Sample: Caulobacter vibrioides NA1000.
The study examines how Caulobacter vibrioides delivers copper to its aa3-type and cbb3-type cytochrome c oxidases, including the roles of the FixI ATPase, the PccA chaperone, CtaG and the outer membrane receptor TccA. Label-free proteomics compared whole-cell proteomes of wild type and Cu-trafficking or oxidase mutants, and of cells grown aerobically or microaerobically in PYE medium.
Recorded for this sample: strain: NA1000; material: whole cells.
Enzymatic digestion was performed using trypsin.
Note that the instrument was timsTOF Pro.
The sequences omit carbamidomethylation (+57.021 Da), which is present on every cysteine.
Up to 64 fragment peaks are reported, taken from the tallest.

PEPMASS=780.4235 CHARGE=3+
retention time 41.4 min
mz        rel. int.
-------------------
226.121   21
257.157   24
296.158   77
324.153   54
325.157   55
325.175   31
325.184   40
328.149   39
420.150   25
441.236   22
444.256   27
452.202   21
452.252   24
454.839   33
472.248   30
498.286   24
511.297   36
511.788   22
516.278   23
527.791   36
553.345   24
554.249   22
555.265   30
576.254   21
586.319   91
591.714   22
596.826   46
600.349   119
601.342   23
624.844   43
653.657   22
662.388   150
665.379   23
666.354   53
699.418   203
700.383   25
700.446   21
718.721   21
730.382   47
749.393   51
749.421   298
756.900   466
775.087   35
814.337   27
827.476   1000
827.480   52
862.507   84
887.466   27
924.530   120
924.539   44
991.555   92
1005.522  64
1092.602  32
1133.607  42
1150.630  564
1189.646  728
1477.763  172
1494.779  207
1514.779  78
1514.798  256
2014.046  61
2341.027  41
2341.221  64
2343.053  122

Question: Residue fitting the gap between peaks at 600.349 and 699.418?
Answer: The separation is 99.069, consistent with valine (V) at residue mass 99.068.

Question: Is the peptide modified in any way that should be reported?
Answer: No reportable modification.

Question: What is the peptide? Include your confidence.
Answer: KPGAVFVQPPEPTEISPFSALK
Match confidence: high
Other contenders: n/a

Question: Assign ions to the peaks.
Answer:
ion	m/z
internal PPE	324.153
internal EPT	328.149
internal PTEI	441.236
b10²⁺	511.297
internal PEPTE	554.249
y11-H2O²⁺	586.319
b6	600.349
y6	662.388
b13-NH3²⁺	666.354
b7	699.418
b14-H2O²⁺	730.382
y7	749.421
y14²⁺	756.900
b8	827.476
y8	862.507
b9	924.530
y9	991.555
y10	1092.602
b11-NH3	1133.607
b11	1150.630
y11	1189.646
b14	1477.763
y14-H2O	1494.779

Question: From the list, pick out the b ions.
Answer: b6, b7, b8, b9, b10, b11 and b14.

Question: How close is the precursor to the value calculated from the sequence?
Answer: From the calculated m/z, 780.4264, an error of -3.7 ppm follows.